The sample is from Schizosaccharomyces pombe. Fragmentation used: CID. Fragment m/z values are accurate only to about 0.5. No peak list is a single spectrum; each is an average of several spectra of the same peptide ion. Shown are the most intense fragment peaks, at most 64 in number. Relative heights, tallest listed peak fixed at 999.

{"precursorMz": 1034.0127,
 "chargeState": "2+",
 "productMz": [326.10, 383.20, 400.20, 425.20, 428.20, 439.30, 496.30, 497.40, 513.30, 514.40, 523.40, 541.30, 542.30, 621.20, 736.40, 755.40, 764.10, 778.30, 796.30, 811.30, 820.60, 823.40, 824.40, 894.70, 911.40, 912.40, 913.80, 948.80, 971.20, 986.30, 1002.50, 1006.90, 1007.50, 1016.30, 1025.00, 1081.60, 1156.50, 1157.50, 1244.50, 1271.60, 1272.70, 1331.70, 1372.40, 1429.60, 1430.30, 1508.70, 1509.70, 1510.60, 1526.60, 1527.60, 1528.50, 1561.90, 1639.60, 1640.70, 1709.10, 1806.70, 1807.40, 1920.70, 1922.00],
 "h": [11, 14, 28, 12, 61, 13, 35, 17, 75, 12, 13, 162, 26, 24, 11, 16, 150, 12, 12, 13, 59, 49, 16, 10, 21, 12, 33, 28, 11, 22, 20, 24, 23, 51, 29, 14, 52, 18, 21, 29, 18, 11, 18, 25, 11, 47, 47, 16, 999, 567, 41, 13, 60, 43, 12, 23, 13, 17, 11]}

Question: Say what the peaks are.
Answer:
* 400.20 = a4
* 428.20 = b4
* 513.30 = a5
* 541.30 = b5
* 542.30 = b5 iso1
* 621.20 = y5
* 764.10 = y14²⁺
* 820.60 = y15²⁺
* 823.40 = y7
* 824.40 = y7 iso1
* 911.40 = b9
* 912.40 = b9 iso1
* 948.80 = y17²⁺
* 986.30 = y8
* 1007.50 = b10-NH3
* 1025.00 = prec-H2O²⁺
* 1156.50 = y10
* 1157.50 = y10 iso1
* 1244.50 = b12
* 1271.60 = y11
* 1272.70 = y11 iso1
* 1429.60 = y13
* 1508.70 = y14-H2O
* 1526.60 = y14
* 1527.60 = y14 iso1
* 1806.70 = b17

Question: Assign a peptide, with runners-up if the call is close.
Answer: GLAWIPGTDLGYSDNFVNK (near certain)

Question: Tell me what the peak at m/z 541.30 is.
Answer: m/z 541.30: b5, the first 5 residues (GLAWI), charge 1+.